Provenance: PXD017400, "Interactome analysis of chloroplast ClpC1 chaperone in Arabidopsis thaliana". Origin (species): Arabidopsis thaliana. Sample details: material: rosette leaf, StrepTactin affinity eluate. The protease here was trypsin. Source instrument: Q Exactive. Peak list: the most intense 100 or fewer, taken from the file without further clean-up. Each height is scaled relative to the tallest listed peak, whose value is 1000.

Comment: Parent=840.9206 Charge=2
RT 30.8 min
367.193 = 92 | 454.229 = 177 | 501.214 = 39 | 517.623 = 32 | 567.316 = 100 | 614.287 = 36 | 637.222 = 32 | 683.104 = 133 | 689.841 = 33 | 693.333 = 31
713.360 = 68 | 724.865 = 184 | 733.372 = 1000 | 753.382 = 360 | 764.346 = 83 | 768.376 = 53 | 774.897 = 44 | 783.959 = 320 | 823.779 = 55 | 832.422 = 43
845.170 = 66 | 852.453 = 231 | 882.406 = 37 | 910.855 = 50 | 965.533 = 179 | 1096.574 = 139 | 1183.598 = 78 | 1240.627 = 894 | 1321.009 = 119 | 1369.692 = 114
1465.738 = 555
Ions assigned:
- 367.193: y3
- 454.229: y4
- 501.214: internal-PQGSM
- 567.316: y5
- 724.865: y14-NH3 2+
- 733.372: y14 2+
- 753.382: y7
- 774.897: y15-H2O 2+
- 852.453: y8
- 965.533: y9
- 1096.574: y10
- 1183.598: y11
- 1240.627: y12
- 1465.738: y14
Peptide call: NTPQGSMLVGEISYGK
Match probability: 99%
Other candidates: none
Precursor mass error: +4.6 ppm | Explained intensity: 76% | Backbone bonds with an ion: 10 of 15 | Order not shown by the fragments: N1-T2, P3-Q4, G10-E11, Y14-K16